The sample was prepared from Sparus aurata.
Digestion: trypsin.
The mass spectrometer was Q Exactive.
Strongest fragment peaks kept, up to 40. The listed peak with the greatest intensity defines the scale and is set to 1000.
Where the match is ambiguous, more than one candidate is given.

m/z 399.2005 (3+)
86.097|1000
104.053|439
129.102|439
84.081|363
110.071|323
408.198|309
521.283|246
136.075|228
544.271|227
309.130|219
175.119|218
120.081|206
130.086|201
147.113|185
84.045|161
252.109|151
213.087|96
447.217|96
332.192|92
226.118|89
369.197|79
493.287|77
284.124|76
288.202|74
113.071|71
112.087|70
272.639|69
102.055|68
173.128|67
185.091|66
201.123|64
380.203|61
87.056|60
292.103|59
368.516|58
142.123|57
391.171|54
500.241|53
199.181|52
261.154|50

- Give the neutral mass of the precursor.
  Computed: 1194.580 Da. Method: (m/z − 1.00728) × 3.

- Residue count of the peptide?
  Length: 11 residues.

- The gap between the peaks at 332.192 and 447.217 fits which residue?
  Gap of 115.025 observed, consistent with residue mass 115.027 for aspartate (D).

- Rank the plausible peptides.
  {"NHGVIMPDANK": "99%"}

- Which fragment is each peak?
  147.113  y1
261.154  y2
332.192  y3
447.217  y4
544.271  y5
272.639  y5++
252.109  b2
309.130  b3
408.198  b4
521.283  b5
129.102  y1-H2O
130.086  y1-NH3
292.103  b3-NH3
391.171  b4-NH3
87.056  a1
380.203  a4
493.287  a5
185.091  internal PD-CO
213.087  internal PD
284.124  internal PDA
84.081  imm. K-NH3
86.097  imm. L/I
104.053  imm. M
110.071  imm. H